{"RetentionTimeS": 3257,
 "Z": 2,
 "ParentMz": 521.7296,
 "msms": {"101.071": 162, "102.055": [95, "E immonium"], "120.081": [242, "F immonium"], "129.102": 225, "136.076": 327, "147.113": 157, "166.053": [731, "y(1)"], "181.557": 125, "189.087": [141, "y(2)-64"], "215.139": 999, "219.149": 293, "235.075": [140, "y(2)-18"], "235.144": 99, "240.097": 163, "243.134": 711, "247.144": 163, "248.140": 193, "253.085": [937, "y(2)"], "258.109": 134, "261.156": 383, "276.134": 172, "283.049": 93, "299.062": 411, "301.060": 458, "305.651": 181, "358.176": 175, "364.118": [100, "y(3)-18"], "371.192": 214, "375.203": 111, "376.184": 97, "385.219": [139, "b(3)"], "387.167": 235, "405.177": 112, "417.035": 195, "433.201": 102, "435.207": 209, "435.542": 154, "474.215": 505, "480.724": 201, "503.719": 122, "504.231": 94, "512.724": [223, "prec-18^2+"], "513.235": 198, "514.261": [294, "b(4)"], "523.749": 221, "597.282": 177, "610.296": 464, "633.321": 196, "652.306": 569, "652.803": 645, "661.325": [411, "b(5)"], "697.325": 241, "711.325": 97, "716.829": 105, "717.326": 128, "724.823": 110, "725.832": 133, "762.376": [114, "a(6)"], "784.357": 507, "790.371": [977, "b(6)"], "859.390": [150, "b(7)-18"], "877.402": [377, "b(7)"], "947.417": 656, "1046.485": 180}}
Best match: RIDEFESM[Oxidation]
Probability: 0.99
Other possibilities: none found
Modified residues: oxidation on M8 | Elemental formula: C43H67N11O17S | Monoisotopic mass: 1041.4437 Da | Bonds covered: 5 of 7 | Measured neutral mass: 1041.445 Da | Peptide ends: one end was not made by the enzyme

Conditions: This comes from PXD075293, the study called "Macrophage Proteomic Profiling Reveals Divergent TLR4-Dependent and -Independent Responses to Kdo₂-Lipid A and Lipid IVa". Species of origin: Mus musculus. Immortalized mouse bone-marrow-derived macrophages were stimulated with hexa-acylated Kdo2-lipid A or tetra-acylated lipid IVa extracellularly, by transfection, or by Pam3CSK4 priming followed by transfection (non-canonical inflammasome stimulation), and profiled by label-free proteomics. These runs are a pilot comparing acyloxyacyl hydrolase (AOAH) knockout and wild-type macrophages under double stimulation with Kdo2-lipid A. Sample details: strain: immortalized bone-marrow-derived macrophages (iBMDM); material: cells; genotype: wild type; treatment: Pam3CSK4 priming then transfected Kdo2-lipid A (double stimulation); time: 6 h priming then 24 h transfection. Proteins were subjected to digestion with trypsin. Measured on LTQ Orbitrap Elite (HCD).